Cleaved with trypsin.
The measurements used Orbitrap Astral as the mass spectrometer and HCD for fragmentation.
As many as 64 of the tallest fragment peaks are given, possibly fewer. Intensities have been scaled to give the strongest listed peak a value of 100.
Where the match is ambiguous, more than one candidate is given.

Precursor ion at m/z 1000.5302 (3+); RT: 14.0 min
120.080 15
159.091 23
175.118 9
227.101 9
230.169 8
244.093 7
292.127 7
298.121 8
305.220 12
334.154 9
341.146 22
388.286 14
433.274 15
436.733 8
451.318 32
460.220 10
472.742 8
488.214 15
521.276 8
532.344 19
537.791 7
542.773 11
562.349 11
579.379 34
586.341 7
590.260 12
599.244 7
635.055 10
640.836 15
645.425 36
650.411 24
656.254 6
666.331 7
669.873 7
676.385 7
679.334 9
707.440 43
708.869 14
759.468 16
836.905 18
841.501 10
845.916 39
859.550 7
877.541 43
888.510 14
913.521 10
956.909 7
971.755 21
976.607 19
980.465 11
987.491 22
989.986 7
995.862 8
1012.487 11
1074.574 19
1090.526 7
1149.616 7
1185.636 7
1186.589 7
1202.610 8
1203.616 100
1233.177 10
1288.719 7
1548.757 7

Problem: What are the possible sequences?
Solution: [TMTpro]-QVINEGEEPENFFWVGIGAQK[TMTpro]
Assignment confidence: near certain, 99%

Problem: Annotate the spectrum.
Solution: 451.318 (y1) | 579.379 (y2) | 650.411 (y3) | 707.440 (y4) | 877.541 (y6) | 976.607 (y7) | 433.274 (b1) | 532.344 (b2) | 645.425 (b3) | 759.468 (b4) | 888.510 (b5) | 1074.574 (b7) | 1203.616 (b8) | 562.349 (y2-NH3) | 1186.589 (b8-NH3) | 227.101 (internal EP) | 244.093 (internal NE) | 334.154 (internal FW) | 341.146 (internal PEN) | 488.214 (internal PENF) | 120.080 (imm F) | 159.091 (imm W)

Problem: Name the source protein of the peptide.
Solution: Protein flightless-1 homolog (FLII, Q13045), residues 1132 to 1152.

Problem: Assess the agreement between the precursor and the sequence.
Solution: Using the theoretical m/z of 1000.5301, one obtains an error of +0.1 ppm.

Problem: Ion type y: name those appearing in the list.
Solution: y1, y2, y3, y4, y6 and y7.